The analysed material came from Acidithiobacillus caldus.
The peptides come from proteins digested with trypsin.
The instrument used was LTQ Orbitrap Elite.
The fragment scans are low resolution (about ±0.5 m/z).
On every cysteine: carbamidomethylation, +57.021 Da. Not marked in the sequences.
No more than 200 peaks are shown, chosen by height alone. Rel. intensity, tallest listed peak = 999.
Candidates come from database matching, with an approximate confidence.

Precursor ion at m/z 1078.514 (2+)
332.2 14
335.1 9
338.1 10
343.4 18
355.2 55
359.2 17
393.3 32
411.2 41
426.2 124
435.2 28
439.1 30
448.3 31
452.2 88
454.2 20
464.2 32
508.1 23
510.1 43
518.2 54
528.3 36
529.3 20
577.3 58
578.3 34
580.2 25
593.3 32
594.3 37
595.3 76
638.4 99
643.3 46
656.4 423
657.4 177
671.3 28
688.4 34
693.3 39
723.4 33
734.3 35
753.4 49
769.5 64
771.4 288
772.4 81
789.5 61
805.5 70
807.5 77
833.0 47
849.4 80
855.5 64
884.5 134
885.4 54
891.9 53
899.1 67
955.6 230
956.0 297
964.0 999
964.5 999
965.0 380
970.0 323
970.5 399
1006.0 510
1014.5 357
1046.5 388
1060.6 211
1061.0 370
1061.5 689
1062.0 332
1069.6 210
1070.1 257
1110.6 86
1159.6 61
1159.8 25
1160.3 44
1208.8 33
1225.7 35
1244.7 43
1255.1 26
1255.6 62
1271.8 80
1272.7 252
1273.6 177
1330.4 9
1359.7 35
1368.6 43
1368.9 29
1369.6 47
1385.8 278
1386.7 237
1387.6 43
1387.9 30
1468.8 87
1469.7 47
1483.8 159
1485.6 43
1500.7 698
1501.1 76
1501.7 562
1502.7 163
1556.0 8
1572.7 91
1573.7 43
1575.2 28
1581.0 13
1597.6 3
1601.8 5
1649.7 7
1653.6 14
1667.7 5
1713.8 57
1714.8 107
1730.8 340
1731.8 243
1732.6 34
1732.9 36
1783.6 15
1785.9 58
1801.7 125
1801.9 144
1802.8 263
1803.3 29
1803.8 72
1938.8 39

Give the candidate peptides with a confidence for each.
NDNQSESRDLLLDTEAHAK
Match confidence: 99%

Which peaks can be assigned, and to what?
y3 355.2 | y4 426.2 | y6 656.4 | y7 771.4 | y8 884.5 | y10 1110.6 | y11 1225.7 | y13 1468.8 | y17++ 964.0 | b6 688.4 | b9 1046.5 | b10 1159.6 | b11 1272.7 | b12 1385.8 | b13 1500.7 | b14 1601.8 | b15 1730.8 | b16 1801.9 | b17 1938.8 | b17++ 970.0 | y6-H2O 638.4 | y7-H2O 753.4 | b4-H2O 454.2 | b6-NH3 671.3 | b11-NH3 1255.6 | b13-NH3 1483.8 | b15-NH3 1713.8 | a11 1244.7 | prec-H2O++ 1069.6 | y6 13C 657.4 | y7 13C 772.4 | y8 13C 885.4 | b11 13C 1273.6 | b12 13C 1386.7 | y13 13C 1469.7 | b15 13C 1731.8

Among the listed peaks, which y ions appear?
y3, y4, y6, y7, y8, y10, y11, y13 and y17.

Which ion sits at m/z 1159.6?
The peak at m/z 1159.6 is the ion b10, which here means the first 10 residues (NDNQSESRDL), charge 1+.

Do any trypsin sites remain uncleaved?
missed=1; after R8.

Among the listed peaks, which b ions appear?
b6, b9, b10, b11, b12, b13, b14, b15, b16 and b17.